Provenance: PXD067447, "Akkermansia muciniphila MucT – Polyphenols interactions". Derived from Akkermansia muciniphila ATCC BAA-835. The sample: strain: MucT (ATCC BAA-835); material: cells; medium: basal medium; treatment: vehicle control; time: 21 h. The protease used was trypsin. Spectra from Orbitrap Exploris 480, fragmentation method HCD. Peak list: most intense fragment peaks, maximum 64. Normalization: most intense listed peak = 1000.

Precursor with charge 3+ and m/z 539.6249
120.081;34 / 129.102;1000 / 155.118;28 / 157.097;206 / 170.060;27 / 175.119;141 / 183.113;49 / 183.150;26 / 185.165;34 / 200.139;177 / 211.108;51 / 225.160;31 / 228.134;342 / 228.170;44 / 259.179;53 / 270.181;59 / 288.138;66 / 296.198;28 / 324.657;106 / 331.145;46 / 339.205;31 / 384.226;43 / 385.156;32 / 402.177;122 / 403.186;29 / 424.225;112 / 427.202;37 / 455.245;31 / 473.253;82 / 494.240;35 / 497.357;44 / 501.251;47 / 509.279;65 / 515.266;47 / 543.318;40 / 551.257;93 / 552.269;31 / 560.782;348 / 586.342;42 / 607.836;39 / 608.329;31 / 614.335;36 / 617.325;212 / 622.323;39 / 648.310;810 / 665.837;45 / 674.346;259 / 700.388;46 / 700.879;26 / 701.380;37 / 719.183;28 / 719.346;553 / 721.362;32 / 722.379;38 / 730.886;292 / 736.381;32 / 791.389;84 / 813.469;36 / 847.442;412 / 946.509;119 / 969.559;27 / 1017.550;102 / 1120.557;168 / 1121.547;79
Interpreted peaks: 120.08 F immonium, 129.10 a2, 157.10 b2, 175.12 y1, 200.14 internal KA, 228.13 internal LN, 228.17 internal VK, 270.18 b3, 288.14 internal ICA, 324.66 y6(2+), 331.15 internal NIC, 384.23 b4, 402.18 internal NICA, 424.23 y8(2+), 494.24 y4, 509.28 y10(2+), 551.26 y5, 552.27 y11-17(2+), 560.78 y11(2+), 617.33 y12(2+), 648.31 y6, 665.84 y13-17(2+), 674.35 y13(2+), 719.35 y7, 722.38 y14-17(2+), 730.89 y14(2+), 847.44 y8, 946.51 y9, 969.56 b10, 1017.55 y10, 1120.56 y11
ID: GVLNICAVKAPGFGDR
Confidence in the match: 0.99
Modified residues: none
Chemical formula: C71H117N21O20S
Share of listed intensity explained: 82%
Bond coverage: 12 of 15
Protein: Chaperonin GroEL (groEL, B2UKV8)
Protein positions: 268-283
Taxon: Akkermansia muciniphila